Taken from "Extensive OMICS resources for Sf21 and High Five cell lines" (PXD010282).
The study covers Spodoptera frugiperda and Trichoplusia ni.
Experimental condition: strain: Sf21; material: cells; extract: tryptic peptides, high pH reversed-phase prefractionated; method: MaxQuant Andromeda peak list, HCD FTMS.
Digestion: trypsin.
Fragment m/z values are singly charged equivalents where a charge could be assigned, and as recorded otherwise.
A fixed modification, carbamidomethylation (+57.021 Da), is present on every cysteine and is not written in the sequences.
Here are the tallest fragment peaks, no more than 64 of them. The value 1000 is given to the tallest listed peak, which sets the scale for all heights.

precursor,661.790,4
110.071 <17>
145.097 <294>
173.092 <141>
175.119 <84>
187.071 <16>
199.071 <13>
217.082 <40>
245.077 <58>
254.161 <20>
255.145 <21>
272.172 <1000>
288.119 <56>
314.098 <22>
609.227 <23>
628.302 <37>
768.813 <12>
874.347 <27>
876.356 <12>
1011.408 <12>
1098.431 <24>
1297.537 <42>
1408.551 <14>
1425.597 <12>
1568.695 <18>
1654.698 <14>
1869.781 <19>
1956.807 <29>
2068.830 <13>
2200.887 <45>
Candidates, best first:
- TADESTNTQQAQSHHQHDGPSDPR (confidence 0.90)
Modifications: none | Chemical formula: C104H158N38O44 | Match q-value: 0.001 | Precursor neutral mass: 2643.131 Da
Assigned peaks:
110.071 → H immonium
145.097 → a2
173.092 → b2
175.119 → y1
187.071 → internal AD
199.071 → internal ES-H2O
217.082 → internal ES
245.077 → internal DE
254.161 → y2-H2O
255.145 → y2-NH3
272.172 → y2
288.119 → b3
628.302 → y6
1568.695 → y14